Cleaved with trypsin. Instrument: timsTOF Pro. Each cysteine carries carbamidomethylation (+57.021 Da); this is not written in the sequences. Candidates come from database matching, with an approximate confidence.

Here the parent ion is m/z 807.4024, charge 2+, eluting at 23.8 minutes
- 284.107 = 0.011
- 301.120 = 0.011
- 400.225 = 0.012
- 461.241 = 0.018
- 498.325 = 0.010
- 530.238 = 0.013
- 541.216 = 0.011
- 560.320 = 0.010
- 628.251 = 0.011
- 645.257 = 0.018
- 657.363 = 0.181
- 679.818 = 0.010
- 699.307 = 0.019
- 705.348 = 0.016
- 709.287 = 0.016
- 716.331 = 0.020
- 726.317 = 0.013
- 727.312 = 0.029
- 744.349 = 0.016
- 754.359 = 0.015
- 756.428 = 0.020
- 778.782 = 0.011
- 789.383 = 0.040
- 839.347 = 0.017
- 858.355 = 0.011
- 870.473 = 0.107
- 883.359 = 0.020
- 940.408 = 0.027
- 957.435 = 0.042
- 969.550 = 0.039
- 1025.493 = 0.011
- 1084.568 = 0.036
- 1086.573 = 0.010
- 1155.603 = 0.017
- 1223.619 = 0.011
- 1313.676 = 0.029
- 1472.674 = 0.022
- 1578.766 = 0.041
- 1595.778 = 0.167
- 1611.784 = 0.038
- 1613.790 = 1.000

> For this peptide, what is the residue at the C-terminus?
R (arginine).

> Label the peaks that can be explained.
y4: 461.241
y5: 560.320
y6: 657.363
y7: 756.428
y8: 870.473
y9: 969.550
y10: 1084.568
y11: 1155.603
y13: 1313.676
b5: 530.238
b6: 645.257
b8: 858.355
b9: 957.435
y14-H2O++: 705.348
b7-H2O: 726.317
b7-NH3: 727.312
b9-NH3: 940.408
precursor: 1613.790

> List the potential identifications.
  WNGTADVNVPVQSAR, high, 99%

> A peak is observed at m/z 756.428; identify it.
m/z 756.428 is labelled y7, which refers to the last 7 residues (VPVQSAR), charge 1+.

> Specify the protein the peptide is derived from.
AB hydrolase-1 domain-containing protein (PDIGIT_LOCUS3193, A0A9W4XM60), residues 273 to 287.

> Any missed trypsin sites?
Zero missed sites.